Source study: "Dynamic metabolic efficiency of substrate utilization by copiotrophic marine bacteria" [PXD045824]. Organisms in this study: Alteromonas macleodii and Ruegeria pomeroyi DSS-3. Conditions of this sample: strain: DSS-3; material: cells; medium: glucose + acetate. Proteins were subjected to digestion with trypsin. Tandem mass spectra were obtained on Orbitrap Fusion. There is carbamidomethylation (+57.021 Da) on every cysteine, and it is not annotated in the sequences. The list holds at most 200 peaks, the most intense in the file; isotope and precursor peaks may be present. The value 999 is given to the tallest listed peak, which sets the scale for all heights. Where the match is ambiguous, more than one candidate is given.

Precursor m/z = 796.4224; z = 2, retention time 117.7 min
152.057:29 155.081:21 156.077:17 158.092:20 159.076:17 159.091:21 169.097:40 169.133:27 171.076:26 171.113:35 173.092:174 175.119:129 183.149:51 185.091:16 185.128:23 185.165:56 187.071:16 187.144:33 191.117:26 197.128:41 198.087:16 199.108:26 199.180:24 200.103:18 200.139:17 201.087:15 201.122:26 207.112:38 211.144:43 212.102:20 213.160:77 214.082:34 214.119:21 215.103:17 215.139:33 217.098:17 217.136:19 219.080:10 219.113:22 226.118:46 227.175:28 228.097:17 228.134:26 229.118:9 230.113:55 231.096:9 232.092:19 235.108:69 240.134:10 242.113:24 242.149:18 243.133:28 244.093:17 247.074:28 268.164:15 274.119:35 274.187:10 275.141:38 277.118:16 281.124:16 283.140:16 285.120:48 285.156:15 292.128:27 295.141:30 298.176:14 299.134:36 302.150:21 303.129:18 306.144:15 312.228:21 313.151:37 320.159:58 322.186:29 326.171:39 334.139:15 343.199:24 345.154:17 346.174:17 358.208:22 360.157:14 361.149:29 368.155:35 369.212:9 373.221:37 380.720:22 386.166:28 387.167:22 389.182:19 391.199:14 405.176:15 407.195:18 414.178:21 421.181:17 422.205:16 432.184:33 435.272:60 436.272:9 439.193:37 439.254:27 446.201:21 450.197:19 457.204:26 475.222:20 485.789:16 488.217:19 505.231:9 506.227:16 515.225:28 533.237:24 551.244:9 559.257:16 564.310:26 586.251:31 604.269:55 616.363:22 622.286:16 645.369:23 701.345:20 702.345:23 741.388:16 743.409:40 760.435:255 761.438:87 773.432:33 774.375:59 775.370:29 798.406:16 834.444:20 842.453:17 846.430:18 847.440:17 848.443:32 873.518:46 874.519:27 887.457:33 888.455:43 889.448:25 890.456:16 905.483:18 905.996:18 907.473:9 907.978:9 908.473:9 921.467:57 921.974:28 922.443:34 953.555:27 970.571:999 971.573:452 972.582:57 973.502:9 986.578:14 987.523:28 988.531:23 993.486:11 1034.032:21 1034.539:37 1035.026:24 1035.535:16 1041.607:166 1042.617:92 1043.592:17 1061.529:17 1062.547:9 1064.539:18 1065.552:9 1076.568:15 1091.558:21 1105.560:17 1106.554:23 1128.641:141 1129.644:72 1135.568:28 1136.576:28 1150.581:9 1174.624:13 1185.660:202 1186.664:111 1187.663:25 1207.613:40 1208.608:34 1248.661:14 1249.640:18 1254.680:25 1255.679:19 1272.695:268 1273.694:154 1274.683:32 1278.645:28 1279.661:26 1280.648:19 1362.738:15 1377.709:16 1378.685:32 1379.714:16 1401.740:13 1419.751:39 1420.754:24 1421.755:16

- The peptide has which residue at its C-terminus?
  It is arginine (R).

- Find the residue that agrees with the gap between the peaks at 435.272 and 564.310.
  Peak-to-peak difference 129.038; matches glutamate (E), residue mass 129.043.

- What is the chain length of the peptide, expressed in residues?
  Residues: 15.

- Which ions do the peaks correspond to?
  155.08 b2-H2O+, 158.09 y1-NH3+, 159.08 internal SA, 169.10 internal AP, 169.13 internal PV-CO, 173.09 b2+, 175.12 y1+, 183.15 internal PL-CO, 191.12 internal AF-CO, 197.13 internal PV, 201.12 internal VE-CO, 207.11 internal FS-CO, 211.14 internal PL, 214.08 internal SGS-H2O, 215.14 internal EL-CO, 217.10 internal FS-H2O, 219.11 internal AF, 229.12 internal VE, 232.09 internal SGS, 235.11 internal FS, 243.13 internal EL, 274.12 internal FSG-H2O, 292.13 internal FSG, 302.15 b3-H2O+, 303.13 internal SGSA, 306.14 internal AFS, 313.15 internal GSAP, 320.16 b3+, 322.19 y2+, 326.17 internal PVE, 369.21 internal SAPL, 389.18 b4-H2O+, 407.20 b4+, 435.27 y3+, 436.27 y3+ 13C, 439.25 internal LPVE, 446.20 b5-H2O+, 485.79 y8++, 533.24 b6-H2O+, 551.24 b6+, 564.31 y4+, 604.27 b7-H2O+, 622.29 b7+, 645.37 y5-H2O+, 743.41 y6-NH3+, 760.44 y6+, 761.44 y6+ 13C, 873.52 y7+, 874.52 y7+ 13C, 970.57 y8+, 971.57 y8+ 13C, 972.58 y8+ 13C2, 1041.61 y9+, 1042.62 y9+ 13C, 1128.64 y10+, 1129.64 y10+ 13C, 1185.66 y11+, 1186.66 y11+ 13C, 1187.66 y11+ 13C2, 1254.68 y12-H2O+, 1255.68 y12-H2O+ 13C, 1272.70 y12+, 1273.69 y12+ 13C, 1401.74 y13-H2O+, 1419.75 y13+, 1420.75 y13+ 13C, 1421.76 y13+ 13C2

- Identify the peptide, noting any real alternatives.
  TAFSGSAPLPVELFR - 90%

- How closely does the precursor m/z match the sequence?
  A theoretical m/z of 796.4276 puts the error at -6.5 ppm.

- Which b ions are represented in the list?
  b2, b3, b4, b6 and b7.

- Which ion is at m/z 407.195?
  The ion observed at m/z 407.195 is b4+. It represents the first 4 residues (TAFS), charge 1+.